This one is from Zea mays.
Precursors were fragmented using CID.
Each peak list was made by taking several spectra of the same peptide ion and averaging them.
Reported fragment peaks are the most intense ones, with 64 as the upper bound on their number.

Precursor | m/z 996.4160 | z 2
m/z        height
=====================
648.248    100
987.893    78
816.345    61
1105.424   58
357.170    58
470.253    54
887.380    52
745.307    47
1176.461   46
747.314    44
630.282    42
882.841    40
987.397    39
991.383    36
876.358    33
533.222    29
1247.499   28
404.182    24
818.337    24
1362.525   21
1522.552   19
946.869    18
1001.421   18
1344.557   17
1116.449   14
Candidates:
1. VQELC[Carbamidomethyl]DAANDEVDENDR | 0.99
Elemental formula: C77H122N24O36S
Theoretical neutral mass: 1990.8174 Da
Backbone bonds with an ion: 14 of 16
Residues whose order the peaks leave open: N15-R17
Peaks accounted for:
  404.182 y3
  533.222 y4
  648.248 y5
  747.314 y6
  876.358 y7
  991.383 y8
  1105.424 y9
  1176.461 y10
  1247.499 y11
  1362.525 y12
  1522.552 y13
  882.841 y15^2
  946.869 y16^2
  357.170 b3
  470.253 b4
  630.282 b5
  745.307 b6
  816.345 b7
  887.380 b8
  1001.421 b9
  1116.449 b10
  1344.557 b12
  987.397 parent-H2O^2
  987.893 parent-NH3^2